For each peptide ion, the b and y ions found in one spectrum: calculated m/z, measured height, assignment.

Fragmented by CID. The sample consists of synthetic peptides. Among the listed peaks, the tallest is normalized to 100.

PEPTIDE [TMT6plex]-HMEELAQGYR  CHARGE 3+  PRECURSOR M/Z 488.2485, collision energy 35
175.119 = 4 = y1
249.638 = 2 = b2²⁺
262.135 = 6 = y4²⁺
297.653 = 6 = y5²⁺
314.160 = 25 = b3²⁺
338.182 = 6 = y2
354.195 = 9 = y6²⁺
367.229 = 20 = b1
395.204 = 53 = y3
418.717 = 1 = y7²⁺
435.223 = 100 = b5²⁺
470.742 = 44 = b6²⁺
498.270 = 9 = b2
523.262 = 72 = y4
534.771 = 35 = b7²⁺
563.282 = 12 = b8²⁺
594.299 = 71 = y5
627.312 = 9 = b3
644.813 = 3 = b9²⁺
707.383 = 16 = y6
756.355 = 29 = b4
836.426 = 12 = y7
869.439 = 7 = b5
940.476 = 5 = b6
965.469 = 1 = y8

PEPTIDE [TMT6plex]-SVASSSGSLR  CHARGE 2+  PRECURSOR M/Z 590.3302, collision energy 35
175.119 = 22 = y1
288.203 = 8 = y2
317.202 = 58 = b1
347.180 = 3 = y7²⁺
375.235 = 4 = y3
416.271 = 55 = b2
432.257 = 13 = y4
487.308 = 60 = b3
519.289 = 16 = y5
574.340 = 41 = b4
606.321 = 20 = y6
661.372 = 33 = b5
693.353 = 46 = y7
748.404 = 33 = b6
764.390 = 100 = y8
805.425 = 36 = b7
863.458 = 74 = y9
892.457 = 92 = b8
1005.541 = 52 = b9

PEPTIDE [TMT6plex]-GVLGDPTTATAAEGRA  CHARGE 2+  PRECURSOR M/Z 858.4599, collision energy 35
287.192 = 4 = b1
386.260 = 7 = b2
499.344 = 7 = b3
556.366 = 5 = b4
574.294 = 6 = y6
665.833 = 3 = y14²⁺
671.393 = 99 = b5
675.342 = 7 = y7
715.368 = 4 = y15²⁺
746.379 = 3 = y8
768.445 = 4 = b6
813.936 = 55 = b15²⁺
869.493 = 1 = b7
970.541 = 2 = b8
1041.578 = 3 = b9
1045.527 = 100 = y11
1142.625 = 3 = b10
1160.554 = 3 = y12
1213.663 = 2 = b11
1217.576 = 7 = y13
1330.660 = 5 = y14
1413.742 = 1 = b13
1429.728 = 1 = y15

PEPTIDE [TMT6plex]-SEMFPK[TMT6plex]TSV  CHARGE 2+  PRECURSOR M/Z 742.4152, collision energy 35
317.202 = 9 = b1
446.245 = 45 = b2
577.285 = 48 = b3
589.836 = 49 = b6²⁺
640.360 = 33 = b7²⁺
663.424 = 12 = y4
683.876 = 36 = b8²⁺
724.354 = 77 = b4
760.477 = 100 = y5
821.406 = 1 = b5
907.545 = 40 = y6
1038.586 = 36 = y7
1167.628 = 13 = y8

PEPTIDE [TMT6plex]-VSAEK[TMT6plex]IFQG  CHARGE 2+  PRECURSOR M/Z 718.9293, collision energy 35
329.239 = 18 = b1
351.166 = 1 = y3
416.271 = 10 = b2
464.250 = 1 = y4
487.308 = 62 = b3
543.850 = 43 = b6²⁺
616.350 = 18 = b4
617.384 = 100 = b7²⁺
681.413 = 58 = b8²⁺
821.508 = 17 = y5
950.551 = 7 = y6
973.608 = 4 = b5
1021.588 = 9 = y7
1086.692 = 5 = b6
1108.620 = 37 = y8
1233.761 = 3 = b7

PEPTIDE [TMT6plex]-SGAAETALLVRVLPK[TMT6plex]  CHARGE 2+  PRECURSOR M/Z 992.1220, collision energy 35
317.202 = 2 = b1
374.224 = 4 = b2
376.276 = 14 = y1
445.261 = 12 = b3
473.328 = 83 = y2
516.298 = 10 = b4
527.371 = 2 = y7²⁺
583.913 = 1 = y8²⁺
586.413 = 11 = y3
619.432 = 4 = y9²⁺
645.341 = 26 = b5
649.885 = 11 = b11²⁺
669.955 = 21 = y10²⁺
685.481 = 10 = y4
699.419 = 6 = b12²⁺
734.477 = 5 = y11²⁺
746.388 = 11 = b6
755.961 = 17 = b13²⁺
769.995 = 4 = y12²⁺
804.488 = 12 = b14²⁺
805.514 = 3 = y13²⁺
817.425 = 17 = b7
834.024 = 8 = y14²⁺
841.582 = 21 = y5
930.509 = 28 = b8
940.651 = 21 = y6
1043.593 = 22 = b9
1053.735 = 20 = y7
1142.662 = 17 = b10
1166.819 = 18 = y8
1237.856 = 14 = y9
1298.763 = 11 = b11
1338.903 = 31 = y10
1397.831 = 10 = b12
1467.946 = 19 = y11
1510.915 = 100 = b13
1538.983 = 13 = y12
1607.968 = 6 = b14
1610.020 = 5 = y13
1667.042 = 10 = y14

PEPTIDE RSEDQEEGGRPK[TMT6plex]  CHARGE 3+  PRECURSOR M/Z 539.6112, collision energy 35
187.095 = 1 = b3²⁺
237.168 = 16 = y2²⁺
244.140 = 2 = b2
315.218 = 3 = y3²⁺
343.729 = 6 = y4²⁺
372.240 = 100 = y5²⁺
373.183 = 17 = b3
376.276 = 8 = y1
436.761 = 75 = y6²⁺
437.680 = 12 = b7²⁺
466.191 = 2 = b8²⁺
473.328 = 58 = y2
488.210 = 87 = b4
494.702 = 5 = b9²⁺
501.283 = 3 = y7²⁺
565.312 = 88 = y8²⁺
572.753 = 29 = b10²⁺
616.269 = 6 = b5
622.825 = 23 = y9²⁺
686.451 = 7 = y4
687.347 = 5 = y10²⁺
730.863 = 60 = y11²⁺
745.311 = 32 = b6
874.354 = 34 = b7
931.375 = 4 = b8
988.397 = 4 = b9
1001.558 = 2 = y7

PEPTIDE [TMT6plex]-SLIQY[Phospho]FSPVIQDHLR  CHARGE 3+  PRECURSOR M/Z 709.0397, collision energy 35
288.203 = 4 = y2
317.202 = 2 = b1
391.219 = 16 = y6²⁺
425.262 = 18 = y3
430.286 = 10 = b2
440.754 = 5 = y7²⁺
489.280 = 100 = y8²⁺
532.796 = 18 = y9²⁺
540.289 = 23 = y4
543.370 = 35 = b3
606.330 = 31 = y10²⁺
668.347 = 46 = y5
671.429 = 53 = b4
727.845 = 3 = y11²⁺
781.432 = 57 = y6
791.874 = 2 = y12²⁺
848.416 = 3 = y13²⁺
880.500 = 15 = y7
904.958 = 1 = y14²⁺
914.459 = 40 = b5
919.458 = 11 = b13²⁺
976.000 = 12 = b14²⁺
977.553 = 81 = y8
1061.527 = 20 = b6
1064.585 = 24 = y9
1148.559 = 37 = b7
1211.653 = 4 = y10
1344.680 = 8 = b9
1454.683 = 1 = y11
1457.764 = 2 = b10

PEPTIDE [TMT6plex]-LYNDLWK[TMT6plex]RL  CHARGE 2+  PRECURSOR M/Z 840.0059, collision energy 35
288.203 = 1 = y2
343.254 = 10 = b1
416.274 = 3 = y4²⁺
472.816 = 15 = y5²⁺
506.318 = 10 = b2
530.329 = 1 = y6²⁺
587.351 = 1 = y7²⁺
620.361 = 9 = b3
645.461 = 5 = y3
668.882 = 10 = y8²⁺
696.408 = 7 = b7²⁺
735.387 = 100 = b4
774.459 = 79 = b8²⁺
848.472 = 5 = b5
944.624 = 90 = y5
1034.551 = 4 = b6
1059.651 = 6 = y6
1173.694 = 10 = y7
1336.757 = 17 = y8
1391.809 = 4 = b7

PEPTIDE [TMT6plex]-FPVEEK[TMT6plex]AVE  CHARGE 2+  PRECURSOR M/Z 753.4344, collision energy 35
377.239 = 40 = b1
474.291 = 2 = b2
565.319 = 2 = y8²⁺
573.360 = 4 = b3
594.855 = 14 = b6²⁺
630.374 = 36 = b7²⁺
675.424 = 16 = y4
679.908 = 51 = b8²⁺
702.402 = 12 = b4
804.466 = 13 = y5
831.445 = 9 = b5
933.509 = 7 = y6
1032.578 = 4 = y7
1129.630 = 100 = y8